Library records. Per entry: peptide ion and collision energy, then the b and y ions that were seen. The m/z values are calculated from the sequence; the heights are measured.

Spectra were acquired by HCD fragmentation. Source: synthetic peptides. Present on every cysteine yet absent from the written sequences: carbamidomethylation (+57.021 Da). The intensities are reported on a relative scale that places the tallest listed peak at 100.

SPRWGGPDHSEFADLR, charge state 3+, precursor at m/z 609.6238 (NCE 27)
175.119 6 y1
185.092 1 b2
288.203 100 y2
341.193 2 b3
403.230 1 y3
427.201 2 b8(2+)
474.267 3 y4
487.738 9 y8(2+)
495.731 21 b9(2+)
527.273 1 b4
539.247 13 b10(2+)
584.294 1 b5
593.778 1 y10(2+)
603.768 16 b11(2+)
621.336 10 y5
622.289 1 y11(2+)
641.315 4 b6
650.799 1 y12(2+)
677.302 6 b12(2+)
712.821 3 b13(2+)
743.839 1 y13(2+)
750.378 11 y6
770.334 80 b14(2+)
821.890 1 y14(2+)
826.876 2 b15(2+)
837.410 23 y7
853.395 18 b8
974.469 2 y8
990.454 2 b9
1089.496 1 y9

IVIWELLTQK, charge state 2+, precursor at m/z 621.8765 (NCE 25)
147.113 12 y1
213.160 87 b2
326.244 13 b3
376.219 17 y3
489.303 7 y4
515.800 39 y8(2+)
731.430 38 y6
917.509 80 y7
1030.593 100 y8

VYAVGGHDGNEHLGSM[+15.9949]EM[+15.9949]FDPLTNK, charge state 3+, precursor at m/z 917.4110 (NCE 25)
147.113 7 y1
261.156 17 y2
263.139 31 b2
334.176 48 b3
362.203 17 y3
433.245 8 b4
490.266 4 b5
547.287 2 b6
572.340 100 y5
618.773 27 b12(2+)
675.315 23 b13(2+)
684.346 7 b7
687.367 6 y6
703.826 7 b14(2+)
747.342 7 b15(2+)
757.847 11 y13(2+)
799.373 7 b8
820.860 5 b16(2+)
826.376 6 y14(2+)
834.436 3 y7
885.381 10 b17(2+)
958.899 12 b18(2+)
976.430 8 y17(2+)
1032.433 4 b19(2+)
1033.943 8 y18(2+)
1089.946 72 b20(2+)
1099.480 11 b11
1102.473 8 y19(2+)
1110.514 5 y9
1130.984 9 y20(2+)
1159.494 43 y21(2+)
1195.015 12 b22(2+)
1209.028 12 y22(2+)
1236.539 17 b12
1244.547 16 y23(2+)
1245.539 9 b23(2+)
1349.623 5 b13
1401.603 10 y12
1514.687 4 y13

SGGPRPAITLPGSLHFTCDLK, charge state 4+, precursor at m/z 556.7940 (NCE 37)
145.061 21 b2
147.113 57 y1
202.082 5 b3
260.197 91 y2
312.167 13 b7(2+)
368.709 5 b8(2+)
375.224 9 y3
419.233 13 b9(2+)
425.545 12 y11(3+)
455.236 24 b5
460.718 18 y7(2+)
535.254 14 y4
560.776 11 y9(2+)
589.287 22 y10(2+)
596.328 8 b13(2+)
623.326 83 b7
636.302 31 y5
637.814 100 y11(2+)
694.356 6 y12(2+)
736.410 58 b8
783.371 44 y6
837.458 79 b9
920.429 44 y7
950.542 12 b10
1033.514 6 y8
1120.546 5 y9
1177.567 10 y10
1274.620 9 y11

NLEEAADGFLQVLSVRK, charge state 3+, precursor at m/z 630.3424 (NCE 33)
147.113 19 y1
228.134 100 b2
303.214 19 y2
357.177 42 b3
402.282 16 y3
471.808 10 y8(2+)
486.219 8 b4
489.314 76 y4
573.853 42 y10(2+)
602.398 83 y5
631.367 54 y11(2+)
666.885 60 y12(2+)
701.467 74 y6
702.404 71 y13(2+)
766.925 68 y14(2+)
829.525 87 y7
831.446 98 y15(2+)
887.989 8 y16(2+)
942.609 50 y8
1089.678 13 y9
1146.699 34 y10
1261.726 29 y11
1332.763 11 y12